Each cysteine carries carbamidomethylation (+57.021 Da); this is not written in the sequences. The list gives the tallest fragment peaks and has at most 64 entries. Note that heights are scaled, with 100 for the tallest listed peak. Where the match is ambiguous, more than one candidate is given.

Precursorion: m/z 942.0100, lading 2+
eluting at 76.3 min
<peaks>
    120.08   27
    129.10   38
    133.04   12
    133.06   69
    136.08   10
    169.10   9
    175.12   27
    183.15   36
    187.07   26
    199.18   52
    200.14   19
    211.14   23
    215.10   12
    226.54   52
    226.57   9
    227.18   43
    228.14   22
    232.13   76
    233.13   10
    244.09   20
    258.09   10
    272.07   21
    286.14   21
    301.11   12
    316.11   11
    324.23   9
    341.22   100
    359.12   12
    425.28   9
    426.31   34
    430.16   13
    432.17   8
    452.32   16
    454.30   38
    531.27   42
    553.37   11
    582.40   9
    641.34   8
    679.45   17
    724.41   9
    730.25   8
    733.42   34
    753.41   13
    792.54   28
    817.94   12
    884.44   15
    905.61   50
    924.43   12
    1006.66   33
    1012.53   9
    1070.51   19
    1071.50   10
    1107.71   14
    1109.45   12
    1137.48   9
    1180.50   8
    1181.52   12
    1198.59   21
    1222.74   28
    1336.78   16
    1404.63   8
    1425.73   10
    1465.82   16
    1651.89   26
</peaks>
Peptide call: LLNIKPILTTDNEGEVN, probability 0.99
Modified residues: none
Chemical formula: C82H139N21O29
Error: +0.4 ppm
Bonds covered: 14 of 16
Source protein: EDD domain protein, DegV family (Ferpe_0892, H9UBW1)
Organism: Fervidobacterium pennivorans
Measured neutral mass: 1882.005 Da
Cleavage: one end was not made by the enzyme
Order not shown by the fragments: G14-E15
What each peak is: 133.06 is y1, 183.15 is int(PI-CO), 187.07 is int(EG), 199.18 is a2, 200.14 is int(LN-CO), 211.14 is int(PI), 215.10 is y2-NH3, 227.18 is b2, 228.14 is int(LN), 232.13 is y2, 244.09 is int(NE), 286.14 is int(GEV), 301.11 is int(NEG), 316.11 is int(EGE), 324.23 is int(PIL), 341.22 is b3, 359.12 is int(DNE), 425.28 is int(PILT), 426.31 is a4, 430.16 is int(NEGE), 432.17 is int(TTDN), 452.32 is int(IKPI), 454.30 is b4, 582.40 is b5, 679.45 is b6, 724.41 is b13-H2O++, 733.42 is b13++, 753.41 is b14-NH3++, 792.54 is b7, 817.94 is b15-NH3++, 905.61 is b8, 1006.66 is b9, 1107.71 is b10, 1222.74 is b11, 1336.78 is b12, 1465.82 is b13, 1651.89 is b15

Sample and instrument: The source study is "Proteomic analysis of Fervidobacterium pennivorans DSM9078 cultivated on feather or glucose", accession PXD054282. Organism of origin: Fervidobacterium pennivorans DSM 9078. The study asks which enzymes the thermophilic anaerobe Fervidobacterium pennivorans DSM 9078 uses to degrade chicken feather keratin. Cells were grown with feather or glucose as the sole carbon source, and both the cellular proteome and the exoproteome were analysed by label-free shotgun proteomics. Sample details: strain: DSM 9078; genome: CP003260. Proteins were cut into peptides with trypsin. Instrument used: Orbitrap Exploris 480.